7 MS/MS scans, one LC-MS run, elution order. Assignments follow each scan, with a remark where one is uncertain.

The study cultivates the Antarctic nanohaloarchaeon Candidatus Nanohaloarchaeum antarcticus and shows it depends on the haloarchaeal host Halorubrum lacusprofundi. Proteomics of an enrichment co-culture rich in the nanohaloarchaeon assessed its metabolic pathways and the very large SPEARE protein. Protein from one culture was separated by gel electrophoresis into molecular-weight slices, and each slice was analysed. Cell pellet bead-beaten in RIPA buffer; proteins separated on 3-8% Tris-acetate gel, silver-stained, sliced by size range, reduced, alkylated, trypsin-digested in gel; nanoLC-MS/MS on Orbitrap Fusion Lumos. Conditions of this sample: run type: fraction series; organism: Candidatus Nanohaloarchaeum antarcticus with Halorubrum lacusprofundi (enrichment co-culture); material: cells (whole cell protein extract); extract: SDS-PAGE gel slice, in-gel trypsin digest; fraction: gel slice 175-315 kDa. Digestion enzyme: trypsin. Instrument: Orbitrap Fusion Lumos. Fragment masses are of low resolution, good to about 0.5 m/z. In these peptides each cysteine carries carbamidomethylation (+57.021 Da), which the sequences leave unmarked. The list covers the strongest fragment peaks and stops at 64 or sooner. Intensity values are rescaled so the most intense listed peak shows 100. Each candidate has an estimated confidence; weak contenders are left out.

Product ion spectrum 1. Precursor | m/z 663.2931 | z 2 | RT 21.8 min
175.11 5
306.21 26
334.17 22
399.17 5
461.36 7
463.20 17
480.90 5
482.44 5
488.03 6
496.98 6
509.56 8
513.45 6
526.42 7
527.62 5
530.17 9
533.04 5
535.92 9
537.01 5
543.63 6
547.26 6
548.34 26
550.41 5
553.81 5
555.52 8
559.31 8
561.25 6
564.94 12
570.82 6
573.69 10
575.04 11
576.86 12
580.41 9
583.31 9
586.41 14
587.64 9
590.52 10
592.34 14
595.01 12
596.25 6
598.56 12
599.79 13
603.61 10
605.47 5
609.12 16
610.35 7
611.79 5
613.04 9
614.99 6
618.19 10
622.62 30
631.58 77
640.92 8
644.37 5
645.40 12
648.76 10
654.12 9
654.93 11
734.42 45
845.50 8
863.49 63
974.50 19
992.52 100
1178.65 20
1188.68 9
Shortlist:
#1 M[Oxidation]WEEADSASKR (prob. 98%)
Calculated monoisotopic mass: 1324.5718 Da
Matched intensity: 44%
Identified fragments:
175.11 5 y1
306.21 26 a2
334.17 22 b2
399.17 5 n/a
461.36 7 y4
463.20 17 b3
480.90 5 n/a
482.44 5 n/a
488.03 6 n/a
496.98 6 y9²⁺
509.56 8 n/a
513.45 6 n/a
526.42 7 n/a
527.62 5 n/a
530.17 9 n/a
533.04 5 n/a
535.92 9 n/a
537.01 5 n/a
543.63 6 n/a
547.26 6 n/a
548.34 26 y5
550.41 5 n/a
553.81 5 n/a
555.52 8 n/a
559.31 8 n/a
561.25 6 n/a
564.94 12 n/a
570.82 6 n/a
573.69 10 n/a
575.04 11 n/a
576.86 12 n/a
580.41 9 n/a
583.31 9 n/a
586.41 14 n/a
587.64 9 n/a
590.52 10 n/a
592.34 14 b4
595.01 12 n/a
596.25 6 n/a
598.56 12 n/a
599.79 13 n/a
603.61 10 n/a
605.47 5 n/a
609.12 16 n/a
610.35 7 n/a
611.79 5 n/a
613.04 9 n/a
614.99 6 n/a
618.19 10 n/a
622.62 30 n/a
631.58 77 n/a
640.92 8 n/a
644.37 5 n/a
645.40 12 y6-H2O
648.76 10 n/a
654.12 9 n/a
654.93 11 n/a
734.42 45 y7
845.50 8 y8-H2O
863.49 63 y8
974.50 19 y9-H2O
992.52 100 y9
1178.65 20 y10
1188.68 9 n/a

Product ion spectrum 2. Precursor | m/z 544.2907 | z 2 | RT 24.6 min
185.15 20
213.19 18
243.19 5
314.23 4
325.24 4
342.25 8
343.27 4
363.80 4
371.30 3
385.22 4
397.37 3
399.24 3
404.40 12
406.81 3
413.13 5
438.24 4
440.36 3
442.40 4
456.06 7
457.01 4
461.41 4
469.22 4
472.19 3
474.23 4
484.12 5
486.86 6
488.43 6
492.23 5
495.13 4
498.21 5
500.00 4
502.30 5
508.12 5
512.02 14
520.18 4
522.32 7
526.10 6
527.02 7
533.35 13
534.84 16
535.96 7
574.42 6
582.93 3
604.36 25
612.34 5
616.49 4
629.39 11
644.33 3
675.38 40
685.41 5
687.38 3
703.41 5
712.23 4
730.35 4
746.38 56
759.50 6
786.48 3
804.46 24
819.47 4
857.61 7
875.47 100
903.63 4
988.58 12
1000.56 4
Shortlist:
#1 VIEAKENER (prob. 75%)
Identified fragments:
185.15 20 a2
213.19 18 b2
243.19 5 n/a
314.23 4 a3
325.24 4 n/a
342.25 8 b3
343.27 4 n/a
363.80 4 n/a
371.30 3 n/a
385.22 4 n/a
397.37 3 n/a
399.24 3 n/a
404.40 12 n/a
406.81 3 n/a
413.13 5 n/a
438.24 4 y7²⁺
440.36 3 n/a
442.40 4 n/a
456.06 7 n/a
457.01 4 n/a
461.41 4 n/a
469.22 4 n/a
472.19 3 n/a
474.23 4 n/a
484.12 5 n/a
486.86 6 n/a
488.43 6 n/a
492.23 5 n/a
495.13 4 n/a
498.21 5 n/a
500.00 4 n/a
502.30 5 n/a
508.12 5 n/a
512.02 14 n/a
520.18 4 n/a
522.32 7 n/a
526.10 6 n/a
527.02 7 n/a
533.35 13 n/a
534.84 16 n/a
535.96 7 n/a
574.42 6 n/a
582.93 3 n/a
604.36 25 n/a
612.34 5 n/a
616.49 4 n/a
629.39 11 n/a
644.33 3 n/a
675.38 40 y5
685.41 5 n/a
687.38 3 n/a
703.41 5 n/a
712.23 4 n/a
730.35 4 n/a
746.38 56 y6
759.50 6 n/a
786.48 3 n/a
804.46 24 n/a
819.47 4 n/a
857.61 7 n/a
875.47 100 y7
903.63 4 n/a
988.58 12 y8
1000.56 4 n/a

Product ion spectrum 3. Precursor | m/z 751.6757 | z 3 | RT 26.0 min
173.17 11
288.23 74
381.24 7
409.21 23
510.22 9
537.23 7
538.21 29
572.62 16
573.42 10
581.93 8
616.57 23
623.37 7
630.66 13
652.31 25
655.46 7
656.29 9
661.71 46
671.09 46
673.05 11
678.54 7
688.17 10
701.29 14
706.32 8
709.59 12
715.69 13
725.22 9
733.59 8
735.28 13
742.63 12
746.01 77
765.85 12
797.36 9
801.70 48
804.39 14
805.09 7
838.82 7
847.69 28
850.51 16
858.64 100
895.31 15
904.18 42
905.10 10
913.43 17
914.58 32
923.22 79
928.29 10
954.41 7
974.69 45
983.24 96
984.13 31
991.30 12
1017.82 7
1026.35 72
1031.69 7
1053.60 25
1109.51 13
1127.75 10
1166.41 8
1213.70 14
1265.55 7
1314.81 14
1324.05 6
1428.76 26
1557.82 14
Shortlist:
#1 [Gln->pyro-Glu]-QCHENTCPVGVATQREDLR (prob. 99%)
Calculated monoisotopic mass: 2252.0062 Da
Matched intensity: 48%
Identified fragments:
173.17 11 n/a
288.23 74 y2
381.24 7 a3
409.21 23 b3
510.22 9 a4
537.23 7 n/a
538.21 29 b4
572.62 16 n/a
573.42 10 n/a
581.93 8 n/a
616.57 23 n/a
623.37 7 n/a
630.66 13 n/a
652.31 25 b5
655.46 7 n/a
656.29 9 b17³⁺
661.71 46 y17³⁺
671.09 46 y12²⁺
673.05 11 n/a
678.54 7 n/a
688.17 10 n/a
701.29 14 n/a
706.32 8 n/a
709.59 12 n/a
715.69 13 n/a
725.22 9 n/a
733.59 8 n/a
735.28 13 b6-H2O
742.63 12 n/a
746.01 77 precursor-H2O³⁺
765.85 12 n/a
797.36 9 n/a
801.70 48 y14²⁺
804.39 14 n/a
805.09 7 n/a
838.82 7 n/a
847.69 28 n/a
850.51 16 n/a
858.64 100 y15²⁺
895.31 15 b7-H2O
904.18 42 n/a
905.10 10 n/a
913.43 17 b7
914.58 32 n/a
923.22 79 y16²⁺
928.29 10 n/a
954.41 7 n/a
974.69 45 b17-H2O²⁺
983.24 96 n/a
984.13 31 n/a
991.30 12 n/a
1017.82 7 n/a
1026.35 72 n/a
1031.69 7 n/a
1053.60 25 n/a
1109.51 13 b9
1127.75 10 n/a
1166.41 8 b10
1213.70 14 n/a
1265.55 7 b11
1314.81 14 n/a
1324.05 6 n/a
1428.76 26 n/a
1557.82 14 n/a

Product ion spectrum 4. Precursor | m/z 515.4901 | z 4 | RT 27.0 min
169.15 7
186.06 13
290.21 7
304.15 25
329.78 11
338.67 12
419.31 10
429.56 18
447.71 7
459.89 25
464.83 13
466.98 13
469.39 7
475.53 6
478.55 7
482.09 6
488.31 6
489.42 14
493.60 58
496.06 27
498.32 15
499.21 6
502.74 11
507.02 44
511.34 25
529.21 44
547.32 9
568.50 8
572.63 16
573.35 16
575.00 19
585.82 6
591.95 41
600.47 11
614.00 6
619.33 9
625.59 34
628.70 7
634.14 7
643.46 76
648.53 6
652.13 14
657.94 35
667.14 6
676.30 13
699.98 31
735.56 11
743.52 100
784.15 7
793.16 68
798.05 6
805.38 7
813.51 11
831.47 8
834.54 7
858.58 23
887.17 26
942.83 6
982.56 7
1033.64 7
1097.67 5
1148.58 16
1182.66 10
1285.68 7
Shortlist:
#1 ANTGMVSLHDDLEEKDER (prob. 99%)
Calculated monoisotopic mass: 2057.9324 Da
Matched intensity: 63%
Identified fragments:
169.15 7 b2-NH3
186.06 13 b2
290.21 7 n/a
304.15 25 y2
329.78 11 n/a
338.67 12 y5²⁺
419.31 10 y3
429.56 18 y10³⁺
447.71 7 n/a
459.89 25 y7²⁺
464.83 13 n/a
466.98 13 y11³⁺
469.39 7 n/a
475.53 6 n/a
478.55 7 n/a
482.09 6 n/a
488.31 6 n/a
489.42 14 n/a
493.60 58 n/a
496.06 27 y12³⁺
498.32 15 n/a
499.21 6 n/a
502.74 11 n/a
507.02 44 n/a
511.34 25 precursor-H2O⁴⁺
529.21 44 y13³⁺
547.32 9 y4
568.50 8 n/a
572.63 16 y14³⁺
573.35 16 n/a
575.00 19 y9²⁺
585.82 6 n/a
591.95 41 y15³⁺
600.47 11 n/a
614.00 6 n/a
619.33 9 n/a
625.59 34 y16³⁺
628.70 7 n/a
634.14 7 n/a
643.46 76 y10²⁺
648.53 6 n/a
652.13 14 n/a
657.94 35 n/a
667.14 6 n/a
676.30 13 y5
699.98 31 y11²⁺
735.56 11 n/a
743.52 100 y12²⁺
784.15 7 n/a
793.16 68 y13²⁺
798.05 6 n/a
805.38 7 y6
813.51 11 n/a
831.47 8 n/a
834.54 7 n/a
858.58 23 y14²⁺
887.17 26 y15²⁺
942.83 6 b17²⁺
982.56 7 n/a
1033.64 7 y8
1097.67 5 n/a
1148.58 16 y9
1182.66 10 n/a
1285.68 7 y10

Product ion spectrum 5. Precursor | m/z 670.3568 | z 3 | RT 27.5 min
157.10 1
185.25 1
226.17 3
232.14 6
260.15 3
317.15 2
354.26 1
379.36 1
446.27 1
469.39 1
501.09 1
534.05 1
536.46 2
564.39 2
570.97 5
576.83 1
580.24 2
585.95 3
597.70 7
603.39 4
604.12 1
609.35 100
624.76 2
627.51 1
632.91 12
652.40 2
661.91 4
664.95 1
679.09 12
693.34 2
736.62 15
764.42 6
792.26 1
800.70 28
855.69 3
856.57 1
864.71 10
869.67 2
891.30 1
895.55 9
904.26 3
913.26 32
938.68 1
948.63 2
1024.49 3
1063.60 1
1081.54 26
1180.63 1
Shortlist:
#1 LAPQKDWVANEPDRLTR (prob. 99%)
Calculated monoisotopic mass: 2008.0490 Da
Matched intensity: 64%
Identified fragments:
157.10 1 n/a
185.25 1 n/a
226.17 3 n/a
232.14 6 n/a
260.15 3 n/a
317.15 2 n/a
354.26 1 n/a
379.36 1 n/a
446.27 1 n/a
469.39 1 n/a
501.09 1 n/a
534.05 1 n/a
536.46 2 n/a
564.39 2 n/a
570.97 5 n/a
576.83 1 n/a
580.24 2 n/a
585.95 3 y10²⁺
597.70 7 n/a
603.39 4 n/a
604.12 1 n/a
609.35 100 y15³⁺
624.76 2 n/a
627.51 1 n/a
632.91 12 y16³⁺
652.40 2 n/a
661.91 4 n/a
664.95 1 n/a
679.09 12 y11²⁺
693.34 2 n/a
736.62 15 y12²⁺
764.42 6 n/a
792.26 1 n/a
800.70 28 y13²⁺
855.69 3 y14-H2O²⁺
856.57 1 n/a
864.71 10 y14²⁺
869.67 2 n/a
891.30 1 n/a
895.55 9 n/a
904.26 3 n/a
913.26 32 y15²⁺
938.68 1 n/a
948.63 2 n/a
1024.49 3 n/a
1063.60 1 n/a
1081.54 26 n/a
1180.63 1 n/a

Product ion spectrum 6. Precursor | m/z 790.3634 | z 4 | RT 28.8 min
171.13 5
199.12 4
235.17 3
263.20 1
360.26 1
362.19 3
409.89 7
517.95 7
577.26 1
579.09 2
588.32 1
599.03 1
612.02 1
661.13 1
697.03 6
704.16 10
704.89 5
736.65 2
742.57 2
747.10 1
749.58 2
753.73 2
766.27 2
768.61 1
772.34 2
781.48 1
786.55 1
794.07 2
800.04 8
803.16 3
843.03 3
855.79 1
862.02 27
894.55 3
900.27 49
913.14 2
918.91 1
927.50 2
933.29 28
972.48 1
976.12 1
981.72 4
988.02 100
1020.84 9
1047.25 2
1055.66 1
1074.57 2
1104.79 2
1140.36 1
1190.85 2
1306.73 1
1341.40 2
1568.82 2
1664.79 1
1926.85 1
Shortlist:
#1 VVYVDGETADERGYPDTAADTDMRENLR (prob. 99%)
Calculated monoisotopic mass: 3157.4258 Da
Matched intensity: 51%
Identified fragments:
171.13 5 a2
199.12 4 b2
235.17 3 n/a
263.20 1 n/a
360.26 1 n/a
362.19 3 b3
409.89 7 y6²⁺
517.95 7 y8²⁺
577.26 1 n/a
579.09 2 n/a
588.32 1 n/a
599.03 1 n/a
612.02 1 n/a
661.13 1 n/a
697.03 6 y12²⁺
704.16 10 y18³⁺
704.89 5 n/a
736.65 2 n/a
742.57 2 n/a
747.10 1 n/a
749.58 2 n/a
753.73 2 n/a
766.27 2 n/a
768.61 1 n/a
772.34 2 n/a
781.48 1 n/a
786.55 1 n/a
794.07 2 n/a
800.04 8 y21³⁺
803.16 3 y14²⁺
843.03 3 y22³⁺
855.79 1 n/a
862.02 27 y23³⁺
894.55 3 n/a
900.27 49 y24³⁺
913.14 2 y16²⁺
918.91 1 n/a
927.50 2 n/a
933.29 28 y7 or y25³⁺
972.48 1 n/a
976.12 1 n/a
981.72 4 n/a
988.02 100 n/a
1020.84 9 y27³⁺
1047.25 2 n/a
1055.66 1 n/a
1074.57 2 n/a
1104.79 2 n/a
1140.36 1 n/a
1190.85 2 n/a
1306.73 1 n/a
1341.40 2 n/a
1568.82 2 n/a
1664.79 1 n/a
1926.85 1 n/a

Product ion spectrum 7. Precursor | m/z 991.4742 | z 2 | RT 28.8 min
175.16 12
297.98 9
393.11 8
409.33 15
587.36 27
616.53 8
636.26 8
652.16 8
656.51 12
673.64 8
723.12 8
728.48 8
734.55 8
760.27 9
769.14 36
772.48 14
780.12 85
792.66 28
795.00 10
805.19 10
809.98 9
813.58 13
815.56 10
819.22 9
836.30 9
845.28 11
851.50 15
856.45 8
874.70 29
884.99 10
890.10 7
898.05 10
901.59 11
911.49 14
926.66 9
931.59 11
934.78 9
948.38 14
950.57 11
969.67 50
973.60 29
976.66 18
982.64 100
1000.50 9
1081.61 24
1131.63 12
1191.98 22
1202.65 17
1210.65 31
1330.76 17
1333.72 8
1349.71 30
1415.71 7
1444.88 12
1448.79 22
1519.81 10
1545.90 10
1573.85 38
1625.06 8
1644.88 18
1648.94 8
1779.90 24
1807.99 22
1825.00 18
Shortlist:
#1 STQEAVREVMAQNEAYR (prob. 99%)
Calculated monoisotopic mass: 1980.9323 Da
Matched intensity: 38%
Identified fragments:
175.16 12 y1
297.98 9 n/a
393.11 8 n/a
409.33 15 y3
587.36 27 n/a
616.53 8 b6
636.26 8 n/a
652.16 8 n/a
656.51 12 n/a
673.64 8 n/a
723.12 8 b13²⁺
728.48 8 n/a
734.55 8 n/a
760.27 9 n/a
769.14 36 y13²⁺
772.48 14 b7
780.12 85 n/a
792.66 28 n/a
795.00 10 n/a
805.19 10 n/a
809.98 9 n/a
813.58 13 n/a
815.56 10 n/a
819.22 9 n/a
836.30 9 n/a
845.28 11 n/a
851.50 15 y7
856.45 8 n/a
874.70 29 n/a
884.99 10 n/a
890.10 7 n/a
898.05 10 n/a
901.59 11 b8
911.49 14 n/a
926.66 9 n/a
931.59 11 n/a
934.78 9 n/a
948.38 14 y16²⁺
950.57 11 n/a
969.67 50 n/a
973.60 29 n/a
976.66 18 n/a
982.64 100 n/a
1000.50 9 b9
1081.61 24 y9
1131.63 12 b10
1191.98 22 n/a
1202.65 17 b11
1210.65 31 y10
1330.76 17 b12
1333.72 8 n/a
1349.71 30 y11-NH3
1415.71 7 n/a
1444.88 12 b13
1448.79 22 y12-NH3
1519.81 10 y13-NH3
1545.90 10 n/a
1573.85 38 b14
1625.06 8 n/a
1644.88 18 b15
1648.94 8 y14-NH3
1779.90 24 a16
1807.99 22 b16
1825.00 18 n/a